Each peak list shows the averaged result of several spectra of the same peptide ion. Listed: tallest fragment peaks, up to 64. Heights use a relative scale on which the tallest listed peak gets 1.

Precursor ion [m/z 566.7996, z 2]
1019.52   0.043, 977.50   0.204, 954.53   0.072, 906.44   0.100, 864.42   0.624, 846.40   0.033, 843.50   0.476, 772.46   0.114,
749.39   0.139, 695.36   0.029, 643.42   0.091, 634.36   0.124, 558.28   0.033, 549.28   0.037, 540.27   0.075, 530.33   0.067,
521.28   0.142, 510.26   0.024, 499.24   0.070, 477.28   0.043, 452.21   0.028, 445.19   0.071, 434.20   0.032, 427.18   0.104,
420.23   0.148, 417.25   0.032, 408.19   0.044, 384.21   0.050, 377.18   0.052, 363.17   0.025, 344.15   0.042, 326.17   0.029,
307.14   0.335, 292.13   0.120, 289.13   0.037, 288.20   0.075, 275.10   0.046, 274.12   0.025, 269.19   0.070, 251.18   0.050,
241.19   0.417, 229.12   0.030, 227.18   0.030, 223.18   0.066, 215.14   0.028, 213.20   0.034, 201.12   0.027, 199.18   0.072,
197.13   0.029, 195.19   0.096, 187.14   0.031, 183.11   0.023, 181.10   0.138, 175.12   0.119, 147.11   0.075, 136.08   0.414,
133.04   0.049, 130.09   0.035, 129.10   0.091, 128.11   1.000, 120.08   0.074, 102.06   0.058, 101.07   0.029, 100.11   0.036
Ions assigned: 147.11 = y1 +K; 307.14 = y2 +C(cam); 420.23 = y3 +L; 521.28 = y4 +T; 634.36 = y5 +L; 749.39 = y6 +D; 864.42 = y7 +D; 977.50 = y8 +L; 269.19 = b2 +(ac)-IL; 384.21 = b3 +D; 499.24 = b4 +D; 129.10 = y1-H2O; 130.09 = y1-NH3; 289.13 = y2-H2O; 846.40 = y7-H2O; 251.18 = b2-H2O; 695.36 = b6-H2O; 128.11 = a1; 241.19 = a2; 187.14 = internal-LT-CO; 197.13 = internal-LT-H2O; 201.12 = internal-LD-CO; 215.14 = internal-LT; 229.12 = internal-LD; 274.12 = internal-LC(cam); 344.15 = internal-LDD; 445.19 = internal-DDLT; 133.04 = imm. C(cam)
Possible sequences:
#1 (ac)-ILDDLTLC(cam)K	99%
Modified residues: acetylation on the N-terminus and carbamidomethylation on C8; Formula: C49H85N11O17S; Theoretical neutral mass: 1131.5846 Da; Bond coverage: 8 of 8; Residues whose order the peaks leave open: none

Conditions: In terms of species, the sample is from Homo sapiens. MS2 fragmentation method: HCD.